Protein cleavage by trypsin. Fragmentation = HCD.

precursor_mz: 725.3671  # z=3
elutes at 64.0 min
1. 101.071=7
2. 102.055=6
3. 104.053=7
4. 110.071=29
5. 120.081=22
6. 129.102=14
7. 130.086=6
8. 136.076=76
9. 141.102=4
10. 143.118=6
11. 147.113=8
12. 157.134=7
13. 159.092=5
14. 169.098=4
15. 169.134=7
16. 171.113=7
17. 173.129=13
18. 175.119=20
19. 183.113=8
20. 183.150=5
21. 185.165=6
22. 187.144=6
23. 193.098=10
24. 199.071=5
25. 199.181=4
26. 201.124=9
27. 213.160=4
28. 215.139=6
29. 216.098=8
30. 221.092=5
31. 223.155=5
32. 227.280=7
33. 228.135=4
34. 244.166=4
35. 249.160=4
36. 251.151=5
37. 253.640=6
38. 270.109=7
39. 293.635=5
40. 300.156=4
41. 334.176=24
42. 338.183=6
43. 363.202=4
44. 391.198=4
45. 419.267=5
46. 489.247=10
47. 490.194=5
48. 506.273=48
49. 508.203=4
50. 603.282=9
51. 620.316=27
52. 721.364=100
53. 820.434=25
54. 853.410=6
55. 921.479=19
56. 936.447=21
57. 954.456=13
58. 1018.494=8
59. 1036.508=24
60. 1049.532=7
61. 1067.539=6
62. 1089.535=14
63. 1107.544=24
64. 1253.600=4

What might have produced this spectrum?
* LGYLGGYETIADTVTNPAYR (high, 99%)

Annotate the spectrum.
721.364: y6, 136.076: imm(Y), 506.273: y4, 620.316: y5, 820.434: y7, 1107.544: y10, 1036.508: y9, 334.176: b3, 936.447: b9-H2O, 175.119: y1, 921.479: y8, 1089.535: y10-H2O, 954.456: b9, 173.129: internal TV-CO, 489.247: y4-NH3, 193.098: internal GY-CO, 201.124: internal TV, 1018.494: y9-H2O, 216.098: internal TN, 183.113: internal TV-H2O, 1049.532: b10-H2O, 171.113: b2, 215.139: internal TI, 853.410: b8, 102.055: imm(E), 187.144: internal TI-CO, 143.118: a2, 1067.539: b10, 253.640: y4++, 338.183: y2, 221.092: internal GY, 169.098: internal PA, 1253.600: b12, 141.102: internal PA-CO, 391.198: internal GYLG, 300.156: internal IAD, 228.135: internal LGG

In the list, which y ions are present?
y1, y2, y4, y5, y6, y7, y8, y9 and y10.